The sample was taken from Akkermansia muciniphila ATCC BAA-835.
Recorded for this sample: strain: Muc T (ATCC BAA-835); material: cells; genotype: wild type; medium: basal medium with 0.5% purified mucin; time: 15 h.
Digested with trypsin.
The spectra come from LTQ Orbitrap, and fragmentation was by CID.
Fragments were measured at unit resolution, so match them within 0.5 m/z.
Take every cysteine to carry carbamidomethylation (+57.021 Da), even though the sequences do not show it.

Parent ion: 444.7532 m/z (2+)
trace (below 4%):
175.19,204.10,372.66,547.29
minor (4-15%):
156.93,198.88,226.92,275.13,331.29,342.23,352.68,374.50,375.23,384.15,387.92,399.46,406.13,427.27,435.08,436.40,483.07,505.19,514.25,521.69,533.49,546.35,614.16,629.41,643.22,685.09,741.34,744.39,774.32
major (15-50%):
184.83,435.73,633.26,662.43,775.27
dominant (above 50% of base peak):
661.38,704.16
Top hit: LAAQVMAGK, very high, 99%
Modified residues: none
Formula: C38H69N11O11S
Monoisotopic mass: 887.4899 Da
Precursor error: +2.2 ppm
Explained intensity: 50%
Backbone bonds with an ion: 7 of 8
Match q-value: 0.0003
Measured neutral mass: 887.492 Da
Residues the ladder does not order: G8-K9
Fragment annotation: 204.10 is y2, 275.13 is y3, 406.13 is y4, 505.19 is y5, 633.26 is y6, 704.16 is y7, 352.68 is y7 2+, 775.27 is y8, 184.83 is b2, 384.15 is b4, 483.07 is b5, 614.16 is b6, 685.09 is b7, 156.93 is a2, 435.73 is precursor-H2O 2+